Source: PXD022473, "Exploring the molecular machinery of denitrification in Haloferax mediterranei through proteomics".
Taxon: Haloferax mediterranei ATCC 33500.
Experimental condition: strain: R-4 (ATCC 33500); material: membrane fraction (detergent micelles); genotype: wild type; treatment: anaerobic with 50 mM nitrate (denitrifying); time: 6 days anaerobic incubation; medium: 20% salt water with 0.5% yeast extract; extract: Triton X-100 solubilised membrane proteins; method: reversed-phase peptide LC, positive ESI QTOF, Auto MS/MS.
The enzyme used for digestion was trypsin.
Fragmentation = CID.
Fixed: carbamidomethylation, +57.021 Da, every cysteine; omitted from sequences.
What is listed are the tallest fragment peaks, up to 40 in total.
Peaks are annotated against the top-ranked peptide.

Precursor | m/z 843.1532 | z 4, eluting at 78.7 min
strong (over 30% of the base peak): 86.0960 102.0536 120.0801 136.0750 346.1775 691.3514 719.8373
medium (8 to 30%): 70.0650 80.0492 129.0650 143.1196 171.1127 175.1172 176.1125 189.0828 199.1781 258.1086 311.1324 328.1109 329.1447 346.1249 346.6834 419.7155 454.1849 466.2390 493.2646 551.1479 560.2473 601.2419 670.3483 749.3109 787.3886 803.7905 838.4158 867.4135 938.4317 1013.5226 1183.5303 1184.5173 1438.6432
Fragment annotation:
y1 +R: 175.1172
y3 +YQ: 466.2390
y5 +PQ: 691.3514
y5++: 346.1775
y6 +F: 838.4158
y6++: 419.7155
y9 +SEE: 1183.5303
y12 +PSA: 1438.6432
y12++: 719.8373
b2 +GI: 171.1127
b6: 670.3483
b9 +TEL: 1013.5226
a2: 143.1196
internal-EQ: 258.1086
internal-EQA-H2O: 311.1324
internal-SEE-H2O: 328.1109
internal-EQA: 329.1447
internal-SEE: 346.1249
internal-PSASEE: 601.2419
imm P: 70.0650
imm L/I: 86.0960
imm E: 102.0536
imm F: 120.0801
imm Y: 136.0750
Proposed sequence: GIEQAK[Carbamyl]TELGIEYQEAQPSASEEFPQYQR, probability 40%
Neutral mass: 3368.584 Da